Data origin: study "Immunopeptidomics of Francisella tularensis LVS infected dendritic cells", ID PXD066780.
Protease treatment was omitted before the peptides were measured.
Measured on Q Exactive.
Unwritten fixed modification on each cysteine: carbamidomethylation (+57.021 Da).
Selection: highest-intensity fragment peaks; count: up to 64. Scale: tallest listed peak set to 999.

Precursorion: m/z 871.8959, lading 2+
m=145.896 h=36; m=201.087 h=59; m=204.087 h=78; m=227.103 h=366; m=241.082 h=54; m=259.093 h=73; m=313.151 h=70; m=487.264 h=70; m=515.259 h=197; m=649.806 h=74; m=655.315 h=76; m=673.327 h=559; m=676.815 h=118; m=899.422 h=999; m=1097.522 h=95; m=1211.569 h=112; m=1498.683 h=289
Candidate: DSRGVGTPEPTNSAEEP [0.90]
Modified residues: none; Calculated mass: 1741.7755 Da; Precursor error: +1.0 ppm; Intensity explained: 97%; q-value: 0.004; Precursor neutral mass: 1741.777 Da
Annotation: b5 at 515.259, b7 +GT at 673.327, b9 +PE at 899.422, b11 +PT at 1097.522, b12 +N at 1211.569, b13++ +S at 649.806, b15 +AE at 1498.683, y2-H2O at 227.103, b7-H2O at 655.315, b14-NH3++ at 676.815, a5 at 487.264, int AE at 201.087, int EE-H2O at 241.082, int EE at 259.093, int PTN at 313.151